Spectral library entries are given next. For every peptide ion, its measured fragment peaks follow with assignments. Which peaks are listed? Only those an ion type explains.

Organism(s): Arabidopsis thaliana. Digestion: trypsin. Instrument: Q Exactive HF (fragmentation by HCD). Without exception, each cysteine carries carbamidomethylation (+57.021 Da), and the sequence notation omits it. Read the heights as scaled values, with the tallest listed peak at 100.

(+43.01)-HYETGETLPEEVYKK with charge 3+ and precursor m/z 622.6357
102.055	9	Imm-E
110.072	15	Imm-H
129.102	19	y1-18
130.086	6	y1-17
136.075	10	Imm-Y
147.113	15	y1
153.077	14	a1
181.072	12	b1
187.070	5	internal GE
187.144	5	internal TL-28
199.107	3	internal PE-28
215.139	6	internal TL
227.103	13	internal PE
270.106	3	internal ETG-18
275.208	7	y2
288.120	2	internal ETG
292.164	7	internal YK
293.112	2	internal YE
344.134	8	b2
356.145	10	internal PEE
422.166	6	b7-18^2
437.736	2	y7-18^2
438.277	10	y3
446.742	53	y7^2
455.212	14	internal PEEV
473.176	11	b3
537.338	9	y4
574.226	7	b4
618.277	8	internal PEEVY
631.251	5	b5
648.371	2	y5-18
666.379	12	y5
746.369	8	internal PEEVYK
760.290	25	b6
795.430	11	y6
843.326	31	b7-18
861.333	22	b7
892.478	100	y7
956.414	3	b8-18
974.429	3	b8
1005.554	3	y8
1106.609	3	y9
P(correct): 90%

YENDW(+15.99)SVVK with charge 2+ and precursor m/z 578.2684
102.056	6	Imm-E
129.102	13	y1-18
130.086	15	y1-17
136.076	100	Imm-Y
147.113	26	y1
159.092	7	Imm-W
187.108	2	internal SV
228.170	2	y2-18
230.077	2	internal ND
246.181	17	y2
265.118	59	a2
293.113	28	b2
341.110	2	internal END-18
345.249	6	y3
359.121	1	internal END
407.157	2	b3
432.283	19	y4
519.185	2	internal NDW(+15.99)S
522.183	6	b4
616.341	13	y5-18
634.356	5	y5
749.385	7	y6
846.406	4	y7-17
863.424	28	y7
974.461	2	y8-18
975.434	4	y8-17
992.467	13	y8
P(correct): 90%

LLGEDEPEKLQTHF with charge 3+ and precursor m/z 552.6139
102.055	3	Imm-E
110.072	25	Imm-H
120.081	3	Imm-F
159.076	3	internal GE-28
171.112	2	internal LG
187.071	11	internal GE
199.108	2	internal EP-28
199.181	100	a2
217.081	2	internal ED-28
227.102	3	internal EP
227.176	21	b2
239.114	5	internal TH
245.077	15	internal ED
284.085	2	internal GED-18
284.198	1	b3
302.100	21	internal GED
303.145	23	y2
355.197	7	internal PEK
404.192	8	y3
431.139	6	internal GEDE
491.262	2	y8-18^2
500.264	20	y8^2
514.241	2	y4-18
532.252	3	y4
555.789	10	y9-18^2
556.281	6	y9-17^2
564.785	2	y9^2
622.297	10	y10^2
645.334	8	y5
686.817	3	y11^2
697.386	3	internal PEKLQT
706.325	2	y12-18^2
715.333	60	y12^2
771.879	13	y13^2
773.427	3	y6
902.468	3	y7
999.523	31	y8
P(correct): 99%